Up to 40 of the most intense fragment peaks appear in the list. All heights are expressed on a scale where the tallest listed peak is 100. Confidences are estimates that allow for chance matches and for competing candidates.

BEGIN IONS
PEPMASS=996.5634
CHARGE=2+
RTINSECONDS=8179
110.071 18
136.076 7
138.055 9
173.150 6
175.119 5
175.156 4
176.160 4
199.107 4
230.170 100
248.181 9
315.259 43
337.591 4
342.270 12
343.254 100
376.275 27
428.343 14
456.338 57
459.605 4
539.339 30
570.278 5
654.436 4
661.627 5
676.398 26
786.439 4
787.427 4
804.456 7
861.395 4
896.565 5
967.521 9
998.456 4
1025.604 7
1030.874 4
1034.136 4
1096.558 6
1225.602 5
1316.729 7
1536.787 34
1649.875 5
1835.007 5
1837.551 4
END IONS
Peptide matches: {"(+229.16)-IIPTLEEYQHYK(+229.16)": 0.99}
Molecular formula: C88[13C]8H148N18[15N]2O25 | Calculated monoisotopic mass: 1991.1134 Da | Error: -0.6 ppm | Explained intensity: 85% | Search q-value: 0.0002 | Observed mass: 1991.112 Da | Order not shown by the fragments: P3-T4
Fragment assignments: 110.071 imm. H | 136.076 imm. Y | 199.107 int(PT) | 230.170 tag ion | 315.259 a(1) | 343.254 b(1) | 376.275 y(1) | 428.343 a(2) | 456.338 b(2) | 539.339 y(2) | 570.278 int(PTLEE) | 654.436 b(4) | 676.398 y(3) | 787.427 y(4)-NH3 | 804.456 y(4) | 896.565 b(6) | 967.521 y(5) | 1025.604 b(7) | 1096.558 y(6) | 1225.602 y(7) | 1316.729 b(9) | 1536.787 y(10) | 1649.875 y(11)

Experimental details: Taxon: Mus musculus. Protease for the digest: trypsin. The spectra come from Q Exactive, and fragmentation was by HCD.